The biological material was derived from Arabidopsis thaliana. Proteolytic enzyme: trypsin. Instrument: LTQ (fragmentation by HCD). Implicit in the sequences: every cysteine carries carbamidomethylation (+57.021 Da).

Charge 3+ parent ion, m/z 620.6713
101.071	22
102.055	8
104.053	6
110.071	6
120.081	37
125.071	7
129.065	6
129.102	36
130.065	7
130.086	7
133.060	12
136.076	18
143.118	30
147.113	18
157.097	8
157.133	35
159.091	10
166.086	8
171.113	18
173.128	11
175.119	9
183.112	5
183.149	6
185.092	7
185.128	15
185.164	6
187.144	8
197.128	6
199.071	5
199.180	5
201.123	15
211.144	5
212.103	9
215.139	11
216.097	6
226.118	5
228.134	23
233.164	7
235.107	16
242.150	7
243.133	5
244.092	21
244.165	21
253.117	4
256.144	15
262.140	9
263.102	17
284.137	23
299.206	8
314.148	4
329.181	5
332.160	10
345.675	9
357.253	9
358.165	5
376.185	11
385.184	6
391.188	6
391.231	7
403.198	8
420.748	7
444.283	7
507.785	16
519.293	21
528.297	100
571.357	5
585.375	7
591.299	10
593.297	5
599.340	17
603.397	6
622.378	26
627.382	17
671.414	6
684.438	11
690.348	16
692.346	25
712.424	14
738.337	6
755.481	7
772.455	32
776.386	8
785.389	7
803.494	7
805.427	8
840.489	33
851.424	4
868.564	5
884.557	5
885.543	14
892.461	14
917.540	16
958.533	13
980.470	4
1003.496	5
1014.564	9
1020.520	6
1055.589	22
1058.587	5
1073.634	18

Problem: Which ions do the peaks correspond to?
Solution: 101.071 = immonium Q | 102.055 = immonium E | 129.102 = y1-H2O | 130.086 = y1-NH3 | 147.113 = y1 | 262.140 = y2 | 329.181 = QSL internal | 420.748 = b7 2+ | 528.297 = b9 2+ | 591.299 = y5 | 599.340 = b5 | 692.346 = y6 | 712.424 = b6 | 805.427 = y7 | 840.489 = b7 | 892.461 = y8 | 1003.496 = y9-NH3 | 1020.520 = y9

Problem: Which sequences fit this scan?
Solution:
#1 KLDLELQQSLTSLEDK | 0.99

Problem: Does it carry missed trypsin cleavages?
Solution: missed=1; after K1.

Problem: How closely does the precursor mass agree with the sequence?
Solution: Calculated m/z 620.6702 implies an error of +1.8 ppm.

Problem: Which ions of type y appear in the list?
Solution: y1, y2, y5, y6, y7, y8 and y9.

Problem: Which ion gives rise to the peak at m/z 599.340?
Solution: At m/z 599.340 the ion is b5, which denotes the first 5 residues (KLDLE), charge 1+.